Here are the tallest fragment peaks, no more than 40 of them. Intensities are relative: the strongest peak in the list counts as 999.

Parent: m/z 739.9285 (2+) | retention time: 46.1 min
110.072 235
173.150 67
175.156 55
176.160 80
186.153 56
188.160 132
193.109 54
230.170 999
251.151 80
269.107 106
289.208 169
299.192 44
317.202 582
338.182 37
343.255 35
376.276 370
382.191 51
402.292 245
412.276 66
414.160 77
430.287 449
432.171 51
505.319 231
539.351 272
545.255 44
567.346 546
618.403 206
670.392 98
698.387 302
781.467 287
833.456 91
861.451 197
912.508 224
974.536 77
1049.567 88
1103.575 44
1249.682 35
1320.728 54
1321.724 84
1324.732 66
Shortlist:
#1 [TMT6plex]-SLHMYLEK[TMT6plex] 0.99
Elemental formula: C62[13C]8H113N13[15N]2O17S; From protein: Enoyl-CoA delta isomerase 1, mitochondrial (Eci1, P42125); Residues: 276-283; Measured neutral mass: 1477.842 Da; Order not shown by the fragments: none
Annotated peaks: {"immonium H": 110.072, "whole tag": 230.170, "internal LH": 251.151, "internal HM": 269.107, "a1": 289.208, "b1": 317.202, "y1": 376.276, "internal LHM": 382.191, "a2": 402.292, "b2-H2O": 412.276, "b2": 430.287, "internal HMY": 432.171, "y2": 505.319, "a3": 539.351, "internal LHMY": 545.255, "b3": 567.346, "y3": 618.403, "a4": 670.392, "b4": 698.387, "y4": 781.467, "a5": 833.456, "b5": 861.451, "y5": 912.508, "b6": 974.536, "y6": 1049.567, "b7": 1103.575}

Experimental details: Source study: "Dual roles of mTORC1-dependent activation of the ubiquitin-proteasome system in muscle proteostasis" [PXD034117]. Taxonomy: Mus musculus. The sample: material: skeletal muscle. The protease used was trypsin. These spectra were measured on Q Exactive HF.